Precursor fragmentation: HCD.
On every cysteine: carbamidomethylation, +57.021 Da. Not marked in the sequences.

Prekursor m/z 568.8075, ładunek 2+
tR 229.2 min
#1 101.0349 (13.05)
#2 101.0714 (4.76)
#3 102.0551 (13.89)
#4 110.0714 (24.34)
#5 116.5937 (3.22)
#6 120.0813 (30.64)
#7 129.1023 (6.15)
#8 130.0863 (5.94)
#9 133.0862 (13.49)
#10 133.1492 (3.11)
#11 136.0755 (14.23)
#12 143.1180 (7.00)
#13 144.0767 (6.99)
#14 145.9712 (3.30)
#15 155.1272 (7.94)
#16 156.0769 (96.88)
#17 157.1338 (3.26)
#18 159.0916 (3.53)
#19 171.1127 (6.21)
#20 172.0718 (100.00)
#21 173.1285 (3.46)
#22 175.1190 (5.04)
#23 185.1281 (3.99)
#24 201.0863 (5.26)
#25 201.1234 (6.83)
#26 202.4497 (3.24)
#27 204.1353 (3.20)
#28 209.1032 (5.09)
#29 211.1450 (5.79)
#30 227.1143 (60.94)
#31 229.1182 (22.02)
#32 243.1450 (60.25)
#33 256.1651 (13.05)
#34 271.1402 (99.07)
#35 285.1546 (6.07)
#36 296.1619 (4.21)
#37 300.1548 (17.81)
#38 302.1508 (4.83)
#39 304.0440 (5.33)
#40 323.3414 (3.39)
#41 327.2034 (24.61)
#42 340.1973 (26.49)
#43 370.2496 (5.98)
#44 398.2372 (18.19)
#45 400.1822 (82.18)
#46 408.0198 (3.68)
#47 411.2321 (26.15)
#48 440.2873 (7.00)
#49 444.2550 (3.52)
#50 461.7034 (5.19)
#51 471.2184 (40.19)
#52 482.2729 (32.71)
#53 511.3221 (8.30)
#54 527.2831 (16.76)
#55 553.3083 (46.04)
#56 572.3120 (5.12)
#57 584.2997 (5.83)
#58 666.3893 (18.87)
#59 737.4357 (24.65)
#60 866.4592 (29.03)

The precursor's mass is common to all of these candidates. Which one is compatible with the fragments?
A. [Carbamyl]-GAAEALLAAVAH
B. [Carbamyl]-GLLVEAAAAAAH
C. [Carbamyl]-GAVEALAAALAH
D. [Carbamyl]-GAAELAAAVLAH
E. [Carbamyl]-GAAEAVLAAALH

C
Tally of matched b and y ions: 4 for A, 4 for B, 15 for C, 5 for D and 6 for E.

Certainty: secure, 99%
Fragment assignments: 156.0769 is y1, 227.1143 is y2, 340.1973 is y3, 411.2321 is y4, 482.2729 is y5, 553.3083 is y6, 666.3893 is y7, 737.4357 is y8, 866.4592 is y9, 101.0349 is b1, 172.0718 is b2, 271.1402 is b3, 400.1822 is b4, 471.2184 is b5, 584.2997 is b6, 209.1032 is y2-H2O, 144.0767 is a2, 243.1450 is a3, 143.1180 is AV-CO internal, 157.1338 is AL-CO internal, 171.1127 is AV internal, 185.1281 is AL internal, 201.0863 is EA internal, 201.1234 is VE-CO internal, 229.1182 is VE internal, 256.1651 is ALA internal, 300.1548 is AVE internal, 327.2034 is ALAA internal, 102.0551 is E immonium, 110.0714 is H immonium